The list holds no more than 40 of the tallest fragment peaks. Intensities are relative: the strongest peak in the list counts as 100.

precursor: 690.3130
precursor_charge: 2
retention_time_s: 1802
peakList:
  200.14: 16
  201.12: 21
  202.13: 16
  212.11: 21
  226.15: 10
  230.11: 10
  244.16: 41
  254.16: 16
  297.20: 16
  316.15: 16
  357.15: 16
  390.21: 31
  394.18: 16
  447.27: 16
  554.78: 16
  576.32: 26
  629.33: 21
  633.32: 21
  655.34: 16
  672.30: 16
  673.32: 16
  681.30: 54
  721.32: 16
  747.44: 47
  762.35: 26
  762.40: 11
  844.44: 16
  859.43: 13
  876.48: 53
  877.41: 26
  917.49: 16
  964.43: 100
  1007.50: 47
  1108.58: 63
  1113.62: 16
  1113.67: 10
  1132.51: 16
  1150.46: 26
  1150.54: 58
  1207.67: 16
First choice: QTWSDEGSVSQR (90%)
Chemical formula: C56H86N18O23
Matched intensity: 34%
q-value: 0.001
Neutral mass: 1378.611 Da
Order not fixed by the main ion series: Q1-T2, D5-G7, S8-V9, S10-R12
Peak identities:
mz,ion
212.11,b2-H2O
230.11,b2
390.21,y3
576.32,y5
681.30,parent-H2O(2+)
877.41,y8
964.43,y9
1132.51,y10-H2O
1150.54,y10

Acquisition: The sample was prepared from Oncorhynchus mykiss. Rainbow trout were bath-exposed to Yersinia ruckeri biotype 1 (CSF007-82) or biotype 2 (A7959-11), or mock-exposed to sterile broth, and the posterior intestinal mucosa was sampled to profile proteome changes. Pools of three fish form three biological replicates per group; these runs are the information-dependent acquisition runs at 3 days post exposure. Sample details: material: posterior intestinal mucosa; treatment: Yersinia ruckeri biotype 2 (A7959-11) bath exposure; time: 3 days post exposure; extract: FASP tryptic digest. Cleaved with trypsin. Data acquired on TripleTOF 5600.